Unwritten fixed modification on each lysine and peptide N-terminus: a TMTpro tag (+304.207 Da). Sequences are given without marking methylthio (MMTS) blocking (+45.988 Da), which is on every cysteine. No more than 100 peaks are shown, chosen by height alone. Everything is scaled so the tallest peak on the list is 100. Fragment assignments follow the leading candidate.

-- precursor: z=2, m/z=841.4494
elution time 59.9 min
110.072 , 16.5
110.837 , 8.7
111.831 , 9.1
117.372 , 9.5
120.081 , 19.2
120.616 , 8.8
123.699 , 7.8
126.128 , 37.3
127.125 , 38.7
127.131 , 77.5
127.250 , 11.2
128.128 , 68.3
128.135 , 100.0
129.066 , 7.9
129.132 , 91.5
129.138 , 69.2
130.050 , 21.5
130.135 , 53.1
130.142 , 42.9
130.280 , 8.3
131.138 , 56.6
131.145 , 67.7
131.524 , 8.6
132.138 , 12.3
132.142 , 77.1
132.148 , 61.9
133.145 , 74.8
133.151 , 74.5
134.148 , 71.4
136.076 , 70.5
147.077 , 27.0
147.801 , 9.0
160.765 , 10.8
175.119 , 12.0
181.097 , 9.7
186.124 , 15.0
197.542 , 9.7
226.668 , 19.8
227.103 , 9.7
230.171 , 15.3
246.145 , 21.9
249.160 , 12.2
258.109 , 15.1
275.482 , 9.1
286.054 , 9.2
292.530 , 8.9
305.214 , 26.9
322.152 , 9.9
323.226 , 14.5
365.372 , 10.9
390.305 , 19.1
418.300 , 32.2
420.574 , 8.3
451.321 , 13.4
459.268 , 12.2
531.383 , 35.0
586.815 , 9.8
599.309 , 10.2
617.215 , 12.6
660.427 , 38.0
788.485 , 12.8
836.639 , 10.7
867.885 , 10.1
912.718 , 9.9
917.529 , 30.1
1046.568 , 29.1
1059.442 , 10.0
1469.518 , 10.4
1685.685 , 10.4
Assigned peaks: {"147.077": "y1 +Q", "246.145": "y2 +V", "418.300": "b1 +L", "531.383": "b2 +I", "660.427": "b3 +E", "788.485": "b4 +Q", "917.529": "b5 +E", "1046.568": "b6 +E", "129.066": "y1-H2O", "390.305": "a1", "258.109": "int(EQ)", "136.076": "immonium Y", "305.214": "tag ion", "126.128": "tag reporter", "127.125": "tag reporter", "127.131": "tag reporter", "128.128": "tag reporter", "128.135": "tag reporter", "129.132": "tag reporter", "129.138": "tag reporter", "130.135": "tag reporter", "130.142": "tag reporter", "131.138": "tag reporter", "131.145": "tag reporter", "132.138": "tag reporter", "132.142": "tag reporter", "132.148": "tag reporter", "133.145": "tag reporter", "133.151": "tag reporter", "134.148": "tag reporter"}
Peptide: LIEQEEYLNVQ (0.99)
Modified residues: only the fixed ones | Molecular formula: C69[13C]7H121N15[15N]2O25 | Calculated monoisotopic mass: 1680.8895 Da | Precursor error: -3.1 ppm | Share of listed intensity explained: 76% | From protein: Structural maintenance of chromosomes protein 4 (SMC4, Q9NTJ3) | Specificity: one end was not made by the enzyme | Order taken from the database: Y7-N9

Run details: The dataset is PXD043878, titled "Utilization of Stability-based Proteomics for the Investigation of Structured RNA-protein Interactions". In terms of species, the sample is from Homo sapiens. Protease used: trypsin. Which instrument and fragmentation? Orbitrap Exploris 480 and HCD.